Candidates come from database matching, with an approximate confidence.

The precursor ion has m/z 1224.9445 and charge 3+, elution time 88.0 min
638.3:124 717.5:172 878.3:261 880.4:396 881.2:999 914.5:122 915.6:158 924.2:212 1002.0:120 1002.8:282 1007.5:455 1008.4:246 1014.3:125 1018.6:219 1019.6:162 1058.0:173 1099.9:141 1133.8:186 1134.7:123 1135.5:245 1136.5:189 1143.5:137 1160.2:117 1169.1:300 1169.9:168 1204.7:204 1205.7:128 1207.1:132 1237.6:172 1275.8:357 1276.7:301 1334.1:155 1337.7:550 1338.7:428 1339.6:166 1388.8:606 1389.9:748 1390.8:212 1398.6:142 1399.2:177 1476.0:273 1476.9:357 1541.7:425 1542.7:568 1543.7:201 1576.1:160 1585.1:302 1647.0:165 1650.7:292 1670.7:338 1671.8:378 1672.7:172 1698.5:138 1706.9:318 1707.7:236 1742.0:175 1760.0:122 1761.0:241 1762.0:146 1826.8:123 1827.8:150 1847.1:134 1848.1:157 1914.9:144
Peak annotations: y7 (878.3), y8 +E (1007.5), y9 +Q (1135.5), y11 +TT (1337.7), y13 +GF (1541.7), y14 +E (1670.7), y16 +GV (1826.8), y18(2+) +LS (1014.3), y20(2+) +GN (1099.9), b4 (717.5), b7 +STL (1018.6), b8 +D (1133.8), b9 +A (1204.7), b10 +A (1275.8), b11 +L (1388.8), b12 +S (1476.0), b14 +GN (1647.0), b15 +L (1760.0), b16 +S (1847.1), b16(2+) (924.2), b18(2+) +GV (1002.0), b21(2+) +EGF (1169.1), b24(2+) +TTQ (1334.1), b25(2+) +E (1398.6), b15-H2O (1742.0), y8 isotope (1008.4), b7 isotope (1019.6), b8 isotope (1134.7), y9 isotope (1136.5), b9 isotope (1205.7), b10 isotope (1276.7), y11 isotope (1338.7), y14 isotope (1671.8), y16 isotope (1827.8), b16 isotope (1848.1)
Best match: (+229.16)-LFQVSTLDAALSGNLSGVEGFTTQEDQEMLSR - firm
Modified residues: a TMT 6/10/11-plex tag on the N-terminus
Formula: C155[13C]4H255N40[15N]O56S
Monoisotopic mass: 3671.8192 Da
Error: -2.0 ppm
Share of listed intensity explained: 53%
Backbone bonds with an ion: 16 of 31
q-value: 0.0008
From protein: DNA replication licensing factor MCM5 (Mcm5, P49718)
Residues: 643-674
Protein's organism: Mus musculus
Observed mass: 3671.812 Da

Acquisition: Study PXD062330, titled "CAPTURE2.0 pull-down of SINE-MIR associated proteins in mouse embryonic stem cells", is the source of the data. Sample organism: Mus musculus. The protein sample was treated with trypsin for digestion. The fragmentation method was CID, and the measurements were made on Orbitrap Eclipse. Fragment masses are of low resolution, good to about 0.5 m/z.